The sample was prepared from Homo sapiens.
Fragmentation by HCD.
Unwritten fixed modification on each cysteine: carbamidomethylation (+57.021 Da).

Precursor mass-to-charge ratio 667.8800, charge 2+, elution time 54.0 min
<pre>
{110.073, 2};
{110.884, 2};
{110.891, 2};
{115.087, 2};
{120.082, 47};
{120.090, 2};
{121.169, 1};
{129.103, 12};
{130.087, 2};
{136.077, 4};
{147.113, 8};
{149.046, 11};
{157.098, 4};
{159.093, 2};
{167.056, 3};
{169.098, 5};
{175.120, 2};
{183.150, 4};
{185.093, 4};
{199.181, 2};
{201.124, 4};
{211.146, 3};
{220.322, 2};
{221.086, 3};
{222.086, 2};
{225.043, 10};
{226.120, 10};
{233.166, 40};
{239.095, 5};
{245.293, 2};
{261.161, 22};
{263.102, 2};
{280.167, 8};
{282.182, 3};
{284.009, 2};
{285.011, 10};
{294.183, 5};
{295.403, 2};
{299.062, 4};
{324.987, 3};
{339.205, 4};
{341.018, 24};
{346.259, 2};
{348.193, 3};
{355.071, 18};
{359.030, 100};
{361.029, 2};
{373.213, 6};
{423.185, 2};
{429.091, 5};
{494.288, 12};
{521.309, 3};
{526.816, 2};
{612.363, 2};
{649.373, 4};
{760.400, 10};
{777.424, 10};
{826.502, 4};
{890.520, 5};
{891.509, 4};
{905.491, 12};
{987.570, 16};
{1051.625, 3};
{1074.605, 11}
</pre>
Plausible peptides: {"FLSPLQQNLFK": "99%"}
Calculated monoisotopic mass: 1333.7394 Da | Bond coverage: 8 of 10 | Source protein: UDP-glucose:glycoprotein glucosyltransferase 1 (UGGT1, Q9NYU2) | Organism: Homo sapiens | Observed mass: 1333.745 Da
Identified fragments: 147.113 y1+, 294.183 y2+, 521.309 y4+, 649.373 y5+, 777.424 y6+, 890.520 y7+, 987.570 y8+, 494.288 y8++, 1074.605 y9+, 261.161 b2+, 348.193 b3+, 129.103 y1-H2O+, 130.087 y1-NH3+, 760.400 y6-NH3+, 233.166 a2+, 339.205 PLQ internal, 120.082 immonium F